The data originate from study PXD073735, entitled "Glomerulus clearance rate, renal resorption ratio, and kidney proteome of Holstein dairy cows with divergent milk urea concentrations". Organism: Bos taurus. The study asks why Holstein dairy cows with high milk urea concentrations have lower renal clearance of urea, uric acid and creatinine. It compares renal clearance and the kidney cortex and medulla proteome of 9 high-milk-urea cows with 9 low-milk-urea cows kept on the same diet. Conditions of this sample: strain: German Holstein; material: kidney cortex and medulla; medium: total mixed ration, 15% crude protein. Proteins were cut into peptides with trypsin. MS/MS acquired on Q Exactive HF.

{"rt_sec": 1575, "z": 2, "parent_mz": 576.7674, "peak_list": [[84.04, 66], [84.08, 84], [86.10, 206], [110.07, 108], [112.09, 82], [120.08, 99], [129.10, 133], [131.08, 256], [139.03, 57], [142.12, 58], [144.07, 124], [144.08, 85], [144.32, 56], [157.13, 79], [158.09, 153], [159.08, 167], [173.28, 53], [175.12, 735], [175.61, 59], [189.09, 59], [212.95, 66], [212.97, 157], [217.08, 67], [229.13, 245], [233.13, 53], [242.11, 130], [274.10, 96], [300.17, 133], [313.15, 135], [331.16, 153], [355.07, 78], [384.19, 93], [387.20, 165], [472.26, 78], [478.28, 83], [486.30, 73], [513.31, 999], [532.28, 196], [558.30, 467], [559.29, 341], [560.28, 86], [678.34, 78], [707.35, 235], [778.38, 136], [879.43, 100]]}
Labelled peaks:
112.09 R-17 immonium
120.08 F immonium
131.08 a2
158.09 y1-17
159.08 b2
175.12 y1
274.10 b3
707.35 y6
778.38 y7
879.43 y8
Possible sequences:
#1 SADTANDGFVR | high
PTMs: none; Molecular formula: C47H73N15O19; Calculated monoisotopic mass: 1151.5207 Da; Precursor mass error: -0.4 ppm; Intensity explained: 29%; Backbone bonds with an ion: 5 of 10; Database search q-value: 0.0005; Residues the ladder does not order: S1-A2, N6-V10